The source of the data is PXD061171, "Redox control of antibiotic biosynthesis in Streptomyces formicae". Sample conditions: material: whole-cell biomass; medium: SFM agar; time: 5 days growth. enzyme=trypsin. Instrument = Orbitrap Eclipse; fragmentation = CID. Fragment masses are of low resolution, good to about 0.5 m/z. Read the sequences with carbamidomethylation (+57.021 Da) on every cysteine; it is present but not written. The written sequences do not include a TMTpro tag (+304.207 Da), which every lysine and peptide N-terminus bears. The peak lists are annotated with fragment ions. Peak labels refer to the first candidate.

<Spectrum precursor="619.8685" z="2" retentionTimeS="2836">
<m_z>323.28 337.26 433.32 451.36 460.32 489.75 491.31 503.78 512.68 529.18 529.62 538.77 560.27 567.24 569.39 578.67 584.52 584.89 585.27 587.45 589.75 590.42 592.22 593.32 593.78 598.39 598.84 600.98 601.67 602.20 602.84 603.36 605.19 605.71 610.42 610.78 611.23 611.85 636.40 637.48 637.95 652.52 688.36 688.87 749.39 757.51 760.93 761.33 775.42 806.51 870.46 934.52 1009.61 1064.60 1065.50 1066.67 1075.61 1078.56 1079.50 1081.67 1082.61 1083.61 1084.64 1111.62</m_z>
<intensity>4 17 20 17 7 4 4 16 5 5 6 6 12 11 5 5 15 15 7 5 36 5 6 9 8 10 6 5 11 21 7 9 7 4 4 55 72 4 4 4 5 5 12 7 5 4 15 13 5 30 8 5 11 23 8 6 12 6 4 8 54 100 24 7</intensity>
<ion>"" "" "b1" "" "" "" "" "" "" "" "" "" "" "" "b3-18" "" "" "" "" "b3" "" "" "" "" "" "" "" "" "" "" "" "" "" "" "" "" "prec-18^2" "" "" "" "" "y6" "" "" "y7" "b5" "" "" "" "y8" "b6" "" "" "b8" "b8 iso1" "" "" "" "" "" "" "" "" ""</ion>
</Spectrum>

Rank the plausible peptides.
QGPGLLGHR - confident, 99%

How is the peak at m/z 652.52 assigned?
Peak m/z 652.52 -> y6: the last 6 residues (GLLGHR), charge 1+.

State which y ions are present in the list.
y6, y7 and y8.

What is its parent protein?
Monooxygenase (KY5_6676, A0A291QJQ1), residues 187 to 195.